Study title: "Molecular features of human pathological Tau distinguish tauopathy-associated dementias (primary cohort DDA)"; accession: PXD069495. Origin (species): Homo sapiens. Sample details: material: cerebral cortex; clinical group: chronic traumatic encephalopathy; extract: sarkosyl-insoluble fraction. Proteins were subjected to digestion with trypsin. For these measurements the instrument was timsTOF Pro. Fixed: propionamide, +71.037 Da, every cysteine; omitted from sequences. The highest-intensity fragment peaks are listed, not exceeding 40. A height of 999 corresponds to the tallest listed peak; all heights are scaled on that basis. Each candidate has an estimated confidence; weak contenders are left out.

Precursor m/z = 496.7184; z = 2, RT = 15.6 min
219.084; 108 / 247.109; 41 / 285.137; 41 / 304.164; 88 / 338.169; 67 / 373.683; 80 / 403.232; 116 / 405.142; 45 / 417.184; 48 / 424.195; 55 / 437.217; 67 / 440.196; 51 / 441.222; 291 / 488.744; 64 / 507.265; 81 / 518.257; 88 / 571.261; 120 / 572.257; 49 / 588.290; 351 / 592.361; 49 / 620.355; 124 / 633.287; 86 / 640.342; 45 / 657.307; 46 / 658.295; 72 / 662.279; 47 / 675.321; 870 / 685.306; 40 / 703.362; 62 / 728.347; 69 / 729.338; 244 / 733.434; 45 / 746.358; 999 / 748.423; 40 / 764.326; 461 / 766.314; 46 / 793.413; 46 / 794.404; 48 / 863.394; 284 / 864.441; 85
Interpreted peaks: y2+ = 304.164, y3+ = 441.222, y4+ = 588.290, y5+ = 675.321, y5++ = 338.169, y6+ = 746.358, y6++ = 373.683, b4+ = 405.142, y3-NH3+ = 424.195, y4-NH3+ = 571.261, y5-H2O+ = 657.307, y5-NH3+ = 658.295, y6-H2O+ = 728.347, y6-NH3+ = 729.338, a2+ = 219.084, internal FH = 285.137
Proposed peptides:
1) DMASFHER, probability 99%
Modifications: none
Monoisotopic mass: 991.4182 Da
Matched intensity: 63%
Bond coverage: 5 of 7
Protein's organism: Homo sapiens
Precursor neutral mass: 991.422 Da
Residues whose order the peaks leave open: D1-M2, E7-R8